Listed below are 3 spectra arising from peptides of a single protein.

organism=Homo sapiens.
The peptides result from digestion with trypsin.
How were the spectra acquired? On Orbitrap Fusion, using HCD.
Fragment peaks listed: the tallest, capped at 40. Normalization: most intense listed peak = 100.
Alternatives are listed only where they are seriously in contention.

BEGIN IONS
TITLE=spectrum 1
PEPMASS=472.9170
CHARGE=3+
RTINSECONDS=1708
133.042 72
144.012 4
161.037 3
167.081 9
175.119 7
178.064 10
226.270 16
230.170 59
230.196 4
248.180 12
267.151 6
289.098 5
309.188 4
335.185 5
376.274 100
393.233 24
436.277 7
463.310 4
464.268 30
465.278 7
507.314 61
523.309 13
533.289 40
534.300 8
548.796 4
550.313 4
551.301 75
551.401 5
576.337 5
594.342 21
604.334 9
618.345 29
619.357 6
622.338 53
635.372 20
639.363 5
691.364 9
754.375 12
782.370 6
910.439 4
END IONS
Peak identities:
m/z 133.042: C(cam) immonium
m/z 230.170: cleaved tag
m/z 289.098: int C(cam)Q
m/z 376.274: y1
m/z 393.233: b1
m/z 436.277: a2
m/z 464.268: b2
m/z 507.314: y2
m/z 523.309: a3
m/z 533.289: b3-H2O
m/z 551.301: b3
m/z 594.342: a4
m/z 618.345: y3-NH3
m/z 622.338: b4
m/z 635.372: y3
m/z 754.375: a5
m/z 782.370: b5
Best hit: (tmt)-YASAC(cam)QMK(tmt) 99%

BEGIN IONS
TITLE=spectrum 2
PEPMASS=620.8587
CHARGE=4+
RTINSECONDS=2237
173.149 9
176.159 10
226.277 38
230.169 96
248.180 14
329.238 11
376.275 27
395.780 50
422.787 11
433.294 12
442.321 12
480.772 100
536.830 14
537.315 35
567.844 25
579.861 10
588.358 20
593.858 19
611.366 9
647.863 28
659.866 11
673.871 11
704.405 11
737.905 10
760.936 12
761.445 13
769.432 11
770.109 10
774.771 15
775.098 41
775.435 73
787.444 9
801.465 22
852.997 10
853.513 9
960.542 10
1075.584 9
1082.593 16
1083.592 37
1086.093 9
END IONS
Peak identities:
m/z 230.169: cleaved tag
m/z 376.275: y1
m/z 395.780: y3^2
m/z 480.772: b4^2
m/z 537.315: b5^2
m/z 567.844: y7^2
m/z 593.858: b6^2
m/z 647.863: y8^2
m/z 673.871: b7^2
m/z 704.405: y9^2
m/z 737.905: b9^2
m/z 760.936: y10^2
m/z 761.445: y10^2 isotope
m/z 960.542: b4
Best hit: (tmt)-EK(tmt)EDLLC(cam)GATDGK(tmt)K(tmt) 99%

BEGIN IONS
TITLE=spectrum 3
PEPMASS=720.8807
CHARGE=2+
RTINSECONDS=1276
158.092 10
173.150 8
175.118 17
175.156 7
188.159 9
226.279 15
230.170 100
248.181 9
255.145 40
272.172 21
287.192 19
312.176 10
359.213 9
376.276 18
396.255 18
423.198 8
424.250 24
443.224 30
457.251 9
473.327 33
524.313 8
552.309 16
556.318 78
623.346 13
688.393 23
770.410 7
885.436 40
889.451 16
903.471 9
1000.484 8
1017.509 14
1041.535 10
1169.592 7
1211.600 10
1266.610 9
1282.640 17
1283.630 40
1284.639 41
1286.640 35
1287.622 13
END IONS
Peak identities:
m/z 158.092: y1-NH3
m/z 175.118: y1
m/z 230.170: cleaved tag
m/z 255.145: y2-NH3
m/z 272.172: y2
m/z 287.192: b1
m/z 396.255: a2
m/z 424.250: b2
m/z 443.224: b6^2
m/z 457.251: y4
m/z 524.313: a3
m/z 552.309: b3
m/z 556.318: y5
m/z 623.346: b4
m/z 770.410: b5
m/z 885.436: b6
m/z 889.451: y8
m/z 1000.484: y9-NH3
m/z 1017.509: y9
m/z 1041.535: b8
m/z 1169.592: b9
Best hit: (tmt)-GHQAFDVGQPR 99%

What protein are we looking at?
Cation-independent mannose-6-phosphate receptor (IGF2R, P11717).